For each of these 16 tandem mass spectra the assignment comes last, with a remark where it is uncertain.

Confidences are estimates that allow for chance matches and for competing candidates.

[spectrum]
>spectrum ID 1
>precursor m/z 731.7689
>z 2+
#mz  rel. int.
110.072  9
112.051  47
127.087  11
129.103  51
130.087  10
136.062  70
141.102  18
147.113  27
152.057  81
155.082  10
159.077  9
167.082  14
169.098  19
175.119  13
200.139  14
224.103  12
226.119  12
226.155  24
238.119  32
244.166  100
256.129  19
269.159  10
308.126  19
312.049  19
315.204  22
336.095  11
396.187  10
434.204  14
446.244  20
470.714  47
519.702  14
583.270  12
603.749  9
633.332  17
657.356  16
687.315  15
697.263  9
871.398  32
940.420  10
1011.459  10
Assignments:
129.10	y1-H2O
130.09	y1-NH3
147.11	y1
159.08	b2
226.12	int GPA
226.16	y2-H2O
238.12	b3-H2O
244.17	y2
256.13	b3
315.20	y3
336.10	int PAS[Phospho]
396.19	b5-H3PO4
446.24	y4
519.70	y10-H3PO4²⁺
603.75	y12-H3PO4²⁺
687.32	y7-H3PO4
871.40	y9-H3PO4
Likeliest peptide: TGPAS[Phospho]PSGS[Phospho]DMAPK, 0.80 or TGPAS[Phospho]PS[Phospho]GSDMAPK, 0.20

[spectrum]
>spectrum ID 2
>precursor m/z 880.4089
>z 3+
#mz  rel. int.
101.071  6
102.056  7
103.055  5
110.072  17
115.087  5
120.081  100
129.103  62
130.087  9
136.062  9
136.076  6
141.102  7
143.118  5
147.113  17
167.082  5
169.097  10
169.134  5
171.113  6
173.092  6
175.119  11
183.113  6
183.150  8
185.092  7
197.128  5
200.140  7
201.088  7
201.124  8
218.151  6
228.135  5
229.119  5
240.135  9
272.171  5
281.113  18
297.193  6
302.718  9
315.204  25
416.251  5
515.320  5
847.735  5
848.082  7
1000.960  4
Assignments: no ion series assigned
Likeliest peptide: unassigned

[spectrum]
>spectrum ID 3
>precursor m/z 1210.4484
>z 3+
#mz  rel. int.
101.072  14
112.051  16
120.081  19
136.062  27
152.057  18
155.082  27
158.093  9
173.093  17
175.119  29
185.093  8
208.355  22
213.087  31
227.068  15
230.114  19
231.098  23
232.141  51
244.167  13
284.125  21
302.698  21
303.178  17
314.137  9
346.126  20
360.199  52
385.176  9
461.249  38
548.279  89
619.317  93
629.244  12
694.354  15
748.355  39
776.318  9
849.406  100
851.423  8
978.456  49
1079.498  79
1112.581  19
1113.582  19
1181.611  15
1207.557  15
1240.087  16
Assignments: no ion series assigned
Likeliest peptide: no reliable match

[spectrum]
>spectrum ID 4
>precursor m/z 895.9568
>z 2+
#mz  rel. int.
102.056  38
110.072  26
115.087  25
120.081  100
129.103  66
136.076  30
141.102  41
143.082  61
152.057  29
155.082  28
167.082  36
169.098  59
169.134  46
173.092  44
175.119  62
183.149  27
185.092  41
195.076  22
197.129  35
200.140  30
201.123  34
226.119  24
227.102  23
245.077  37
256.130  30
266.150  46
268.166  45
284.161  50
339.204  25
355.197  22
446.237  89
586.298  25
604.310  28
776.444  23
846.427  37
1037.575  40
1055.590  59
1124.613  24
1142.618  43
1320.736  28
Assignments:
155.08	b2-H2O
173.09	b2
175.12	y1
256.13	int ASP
266.15	int PVS-H2O
268.17	b3-H2O
284.16	int PVS
339.20	int PIQ
355.20	b4-H3PO4
446.24	y4
586.30	y6-H2O
604.31	y6
1037.58	y10-H2O
1055.59	y10
1124.61	y11-H2O
1142.62	y11
1320.74	y13-H2O
Likeliest peptide: ATLS[Phospho]PVSPIQIASPSSR, 0.50 or ATLSPVS[Phospho]PIQIASPSSR, 0.20 or ATLSPVSPIQIAS[Phospho]PSSR, 0.15

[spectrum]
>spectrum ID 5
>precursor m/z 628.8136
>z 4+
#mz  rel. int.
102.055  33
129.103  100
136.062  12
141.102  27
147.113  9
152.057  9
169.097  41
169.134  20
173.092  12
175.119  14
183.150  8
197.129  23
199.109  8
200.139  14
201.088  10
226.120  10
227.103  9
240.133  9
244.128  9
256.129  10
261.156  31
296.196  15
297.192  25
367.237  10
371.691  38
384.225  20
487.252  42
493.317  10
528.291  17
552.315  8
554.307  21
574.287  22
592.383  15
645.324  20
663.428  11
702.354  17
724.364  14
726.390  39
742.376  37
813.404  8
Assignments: no ion series assigned
Likeliest peptide: not identified

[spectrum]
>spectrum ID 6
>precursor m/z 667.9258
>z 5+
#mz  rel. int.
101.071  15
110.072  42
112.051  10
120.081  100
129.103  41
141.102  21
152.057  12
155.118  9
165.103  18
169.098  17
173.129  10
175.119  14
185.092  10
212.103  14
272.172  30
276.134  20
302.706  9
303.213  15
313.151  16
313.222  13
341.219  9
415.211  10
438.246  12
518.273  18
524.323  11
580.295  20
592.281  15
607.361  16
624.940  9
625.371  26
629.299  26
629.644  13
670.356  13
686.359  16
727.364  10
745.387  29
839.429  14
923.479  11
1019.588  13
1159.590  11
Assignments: no ion series assigned
Likeliest peptide: none found

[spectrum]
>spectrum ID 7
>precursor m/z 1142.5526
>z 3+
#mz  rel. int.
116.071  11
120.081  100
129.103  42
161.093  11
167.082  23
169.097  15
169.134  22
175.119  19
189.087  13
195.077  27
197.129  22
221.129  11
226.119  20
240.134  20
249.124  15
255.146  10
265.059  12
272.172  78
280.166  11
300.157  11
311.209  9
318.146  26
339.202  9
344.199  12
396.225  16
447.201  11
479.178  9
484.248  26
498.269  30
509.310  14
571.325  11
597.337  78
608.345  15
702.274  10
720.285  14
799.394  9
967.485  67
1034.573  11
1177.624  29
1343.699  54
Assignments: no ion series assigned
Likeliest peptide: not identified

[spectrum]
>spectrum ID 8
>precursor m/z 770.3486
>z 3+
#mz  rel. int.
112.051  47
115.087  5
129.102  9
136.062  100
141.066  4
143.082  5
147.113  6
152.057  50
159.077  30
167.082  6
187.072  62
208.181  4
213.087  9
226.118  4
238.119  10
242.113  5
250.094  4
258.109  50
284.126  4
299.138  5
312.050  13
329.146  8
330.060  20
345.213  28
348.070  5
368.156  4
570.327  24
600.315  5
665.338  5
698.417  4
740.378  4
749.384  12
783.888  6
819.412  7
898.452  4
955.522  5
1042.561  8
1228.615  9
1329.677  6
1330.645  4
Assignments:
115.09	int AA-CO
129.10	y1-H2O
143.08	int AA
147.11	y1
159.08	a2
187.07	b2
226.12	int PQ
258.11	b3
329.15	b4
345.21	y3
570.33	y5
665.34	y13²⁺
698.42	y6
740.38	y15-H2O²⁺
749.38	y15²⁺
783.89	y16-H3PO4²⁺
819.41	y17-H3PO4²⁺
898.45	y19-H3PO4²⁺
955.52	y9
1042.56	y10
1228.62	y12
1329.68	y13
Likeliest peptide: DAAASGTAS[Phospho]PATGESGEAKPQPTK, 0.98
Modified residues: phosphorylation on S9
Mass error: +0.8 ppm
Residues whose order the peaks leave open: D1-A2, S5-S9, P10-A11, G13-E14, G16-A18, P20-Q21, P22-T23

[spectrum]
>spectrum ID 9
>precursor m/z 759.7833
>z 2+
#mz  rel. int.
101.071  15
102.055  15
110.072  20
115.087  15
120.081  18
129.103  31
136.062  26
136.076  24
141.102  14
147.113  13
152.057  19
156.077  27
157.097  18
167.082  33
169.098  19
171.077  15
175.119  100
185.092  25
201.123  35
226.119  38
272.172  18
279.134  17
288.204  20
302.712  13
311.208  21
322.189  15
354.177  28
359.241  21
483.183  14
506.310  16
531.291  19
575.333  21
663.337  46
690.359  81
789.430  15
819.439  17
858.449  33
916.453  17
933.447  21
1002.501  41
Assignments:
102.06	a1
120.08	imm(F)
175.12	y1
288.20	y2
359.24	y3
506.31	y4
575.33	y5-H3PO4
690.36	y6-H3PO4
789.43	y7-H3PO4
Likeliest peptide: EST[Phospho]M[Oxidation]SVDS[Phospho]FAIR, 0.55 or ESTM[Oxidation]S[Phospho]VDS[Phospho]FAIR, 0.20 or ES[Phospho]TM[Oxidation]SVDS[Phospho]FAIR, 0.20

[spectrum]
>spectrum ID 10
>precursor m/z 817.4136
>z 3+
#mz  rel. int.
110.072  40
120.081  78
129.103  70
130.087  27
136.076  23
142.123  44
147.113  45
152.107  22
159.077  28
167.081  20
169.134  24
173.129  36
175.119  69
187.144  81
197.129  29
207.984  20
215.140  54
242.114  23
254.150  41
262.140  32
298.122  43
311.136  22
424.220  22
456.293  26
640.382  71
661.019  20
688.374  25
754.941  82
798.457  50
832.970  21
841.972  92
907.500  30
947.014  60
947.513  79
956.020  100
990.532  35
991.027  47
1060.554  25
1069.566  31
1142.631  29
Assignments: no ion series assigned
Likeliest peptide: not identified

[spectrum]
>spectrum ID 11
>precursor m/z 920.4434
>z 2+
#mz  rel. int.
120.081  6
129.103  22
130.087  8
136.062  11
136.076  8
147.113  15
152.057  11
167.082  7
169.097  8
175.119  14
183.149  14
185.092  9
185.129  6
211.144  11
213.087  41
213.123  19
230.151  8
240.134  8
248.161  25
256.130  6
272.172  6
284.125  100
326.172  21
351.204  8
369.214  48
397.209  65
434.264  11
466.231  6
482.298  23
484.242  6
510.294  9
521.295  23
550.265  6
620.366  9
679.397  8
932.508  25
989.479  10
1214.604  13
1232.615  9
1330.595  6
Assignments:
129.10	y1-H2O
130.09	y1-NH3
147.11	y1
183.15	a2
211.14	b2
230.15	y2-H2O
248.16	y2
284.13	int PDA
326.17	b3
369.21	a4
397.21	b4
434.26	y4
482.30	a5
484.24	int PDAIS
510.29	b5
521.30	y5
620.37	y6
932.51	y9
1232.62	y13-H3PO4
1330.60	y13
Likeliest peptide: IPDAISGSS[Phospho]PTNVSSVTK, 0.60 or IPDAIS[Phospho]GSSPTNVSSVTK, 0.20 or IPDAISGS[Phospho]SPTNVSSVTK, 0.15

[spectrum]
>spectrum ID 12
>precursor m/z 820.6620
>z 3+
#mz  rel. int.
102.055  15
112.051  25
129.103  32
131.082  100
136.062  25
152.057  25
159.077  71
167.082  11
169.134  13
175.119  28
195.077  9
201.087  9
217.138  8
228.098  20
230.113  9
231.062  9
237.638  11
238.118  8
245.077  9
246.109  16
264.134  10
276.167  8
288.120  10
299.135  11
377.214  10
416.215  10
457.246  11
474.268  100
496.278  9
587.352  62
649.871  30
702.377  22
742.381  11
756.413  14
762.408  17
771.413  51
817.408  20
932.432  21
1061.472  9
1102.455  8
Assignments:
102.06	imm(E)
131.08	a2
159.08	b2
175.12	y1
201.09	int AE
228.10	b3-H2O
230.11	int ASA
231.06	int DD
237.64	y4²⁺
245.08	int DE
246.11	b3
276.17	y2
288.12	int SAE
299.14	b4-H2O
377.21	y3
457.25	y4-NH3
474.27	y4
587.35	y5
702.38	y6
817.41	y7
932.43	y8
1061.47	y9
Likeliest peptide: SASAEVRDS[Phospho]DADDEDDDLPTTR, 0.90 or SAS[Phospho]AEVRDSDADDEDDDLPTTR, 0.05
Modified residues: phosphorylation on S9
Mass error: +1.3 ppm
Residues whose order the peaks leave open: S1-A2, A4-D13

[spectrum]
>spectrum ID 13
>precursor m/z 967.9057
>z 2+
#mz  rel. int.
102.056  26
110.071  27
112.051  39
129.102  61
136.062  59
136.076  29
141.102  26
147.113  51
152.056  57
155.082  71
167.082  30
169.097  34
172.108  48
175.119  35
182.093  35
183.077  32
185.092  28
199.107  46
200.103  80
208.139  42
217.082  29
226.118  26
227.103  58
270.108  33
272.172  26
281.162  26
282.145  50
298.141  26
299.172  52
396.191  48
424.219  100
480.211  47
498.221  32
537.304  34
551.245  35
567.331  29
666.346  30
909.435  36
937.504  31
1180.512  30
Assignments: no ion series assigned
Likeliest peptide: unknown

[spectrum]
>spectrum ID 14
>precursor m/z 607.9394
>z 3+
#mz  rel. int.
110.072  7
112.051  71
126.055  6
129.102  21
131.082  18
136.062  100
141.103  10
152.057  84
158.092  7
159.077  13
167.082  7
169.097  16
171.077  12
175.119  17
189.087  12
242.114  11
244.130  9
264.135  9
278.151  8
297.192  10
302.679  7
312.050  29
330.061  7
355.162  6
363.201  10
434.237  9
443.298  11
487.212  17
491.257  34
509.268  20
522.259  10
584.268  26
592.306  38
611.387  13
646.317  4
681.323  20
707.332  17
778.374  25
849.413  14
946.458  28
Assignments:
158.09	y1-NH3
171.08	b2-H2O
175.12	y1
189.09	b2
355.16	int PAAD
363.20	y3
434.24	y4
487.21	b5-H3PO4
491.26	y5
522.26	y11²⁺
584.27	b6-H3PO4
592.31	y6
681.32	b7-H3PO4
707.33	y7
778.37	y8
849.41	y9
946.46	y10
Likeliest peptide: TSTNT[Phospho]PPPPAADTGASTR, 0.85 or TST[Phospho]NTPPPPAADTGASTR, 0.05 or TS[Phospho]TNTPPPPAADTGASTR, 0.05
Modified residues: phosphorylation on T5
Mass error: +1.2 ppm
Residues whose order the peaks leave open: T1-S2, T3-P7, S16-T17

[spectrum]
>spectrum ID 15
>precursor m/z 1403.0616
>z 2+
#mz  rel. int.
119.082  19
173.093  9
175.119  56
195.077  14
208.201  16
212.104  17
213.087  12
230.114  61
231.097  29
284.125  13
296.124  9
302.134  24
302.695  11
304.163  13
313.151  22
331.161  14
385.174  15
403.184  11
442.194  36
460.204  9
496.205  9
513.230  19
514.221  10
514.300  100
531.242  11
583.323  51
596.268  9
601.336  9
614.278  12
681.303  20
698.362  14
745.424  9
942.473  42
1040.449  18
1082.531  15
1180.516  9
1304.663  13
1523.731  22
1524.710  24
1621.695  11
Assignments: no ion series assigned
Likeliest peptide: none found

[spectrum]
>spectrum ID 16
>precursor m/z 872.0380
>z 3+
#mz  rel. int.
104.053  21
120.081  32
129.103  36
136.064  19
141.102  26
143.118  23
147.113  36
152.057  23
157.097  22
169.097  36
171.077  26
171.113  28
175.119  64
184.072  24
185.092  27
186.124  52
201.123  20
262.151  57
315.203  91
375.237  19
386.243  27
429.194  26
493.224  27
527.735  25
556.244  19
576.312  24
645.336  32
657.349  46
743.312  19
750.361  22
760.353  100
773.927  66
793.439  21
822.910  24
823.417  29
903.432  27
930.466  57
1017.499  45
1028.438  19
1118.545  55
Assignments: no ion series assigned
Likeliest peptide: none found

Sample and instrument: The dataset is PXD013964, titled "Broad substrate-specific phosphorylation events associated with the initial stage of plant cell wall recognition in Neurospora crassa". Sampled organism(s): Neurospora crassa. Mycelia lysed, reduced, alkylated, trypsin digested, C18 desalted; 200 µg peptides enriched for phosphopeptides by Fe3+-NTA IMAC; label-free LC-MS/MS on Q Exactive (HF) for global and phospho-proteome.